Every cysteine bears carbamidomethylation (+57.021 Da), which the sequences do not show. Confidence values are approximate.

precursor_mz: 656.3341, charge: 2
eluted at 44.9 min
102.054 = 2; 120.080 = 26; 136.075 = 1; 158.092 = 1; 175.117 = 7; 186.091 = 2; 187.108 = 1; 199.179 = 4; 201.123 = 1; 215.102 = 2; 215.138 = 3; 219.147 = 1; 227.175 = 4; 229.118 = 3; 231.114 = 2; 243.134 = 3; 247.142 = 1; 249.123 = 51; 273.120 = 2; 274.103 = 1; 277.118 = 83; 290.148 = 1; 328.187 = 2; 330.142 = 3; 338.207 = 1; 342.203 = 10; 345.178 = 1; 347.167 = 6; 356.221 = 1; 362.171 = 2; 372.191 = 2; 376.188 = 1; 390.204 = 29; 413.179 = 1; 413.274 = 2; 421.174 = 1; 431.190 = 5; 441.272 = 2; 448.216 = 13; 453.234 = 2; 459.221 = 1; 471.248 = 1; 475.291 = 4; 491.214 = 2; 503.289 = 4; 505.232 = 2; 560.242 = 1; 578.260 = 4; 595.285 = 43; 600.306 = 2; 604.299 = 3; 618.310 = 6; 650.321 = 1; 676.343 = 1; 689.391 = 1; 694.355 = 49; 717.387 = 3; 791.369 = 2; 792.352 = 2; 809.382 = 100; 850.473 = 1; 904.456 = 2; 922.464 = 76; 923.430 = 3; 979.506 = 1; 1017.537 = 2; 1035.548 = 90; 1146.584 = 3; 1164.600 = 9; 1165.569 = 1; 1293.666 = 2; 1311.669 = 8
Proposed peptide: FELLDVFTGDR (firm, 99%)
Modified residues: none | Molecular formula: C60H90N14O19 | Monoisotopic mass: 1310.6507 Da | Intensity explained: 96% | Bonds covered: 10 of 10 | Observed mass: 1310.654 Da
Interpreted peaks:
809.38,y7+
1035.55,y9+
277.12,b2+
922.46,y8+
249.12,a2+
694.36,y6+
595.29,y5+
390.20,b3+
120.08,imm(F)
448.22,y4+
342.20,internal LLD
1164.60,y10+
1311.67,prec+
175.12,y1+
347.17,y3+
618.31,b5+
431.19,y4-NH3+
578.26,y5-NH3+
227.18,internal LL
503.29,b4+
199.18,internal LL-CO
475.29,a4+
330.14,y3-NH3+
229.12,internal LD
1146.58,y10-H2O+
717.39,b6+
215.14,internal EL-CO
243.13,internal EL
792.35,y7-NH3+
791.37,y7-H2O+
328.19,internal LDV
600.31,b5-H2O+
904.46,y8-H2O+
273.12,y2-NH3+
362.17,internal DVF
102.05,imm(E)
1017.54,y9-H2O+
215.10,internal DV
441.27,internal LLDV
372.19,b3-H2O+
290.15,y2+
274.10,internal TGD
689.39,a6+
676.34,y6-H2O+
247.14,internal VF
471.25,internal ELLD
421.17,internal FTGD
187.11,internal DV-CO
356.22,internal ELL
338.21,internal ELL-H2O
158.09,y1-NH3+
201.12,internal LD-CO

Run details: Species sampled: Schistosoma haematobium. Recorded for this sample: strain: Egyptian strain. enzyme=trypsin. Recorded on TripleTOF 5600.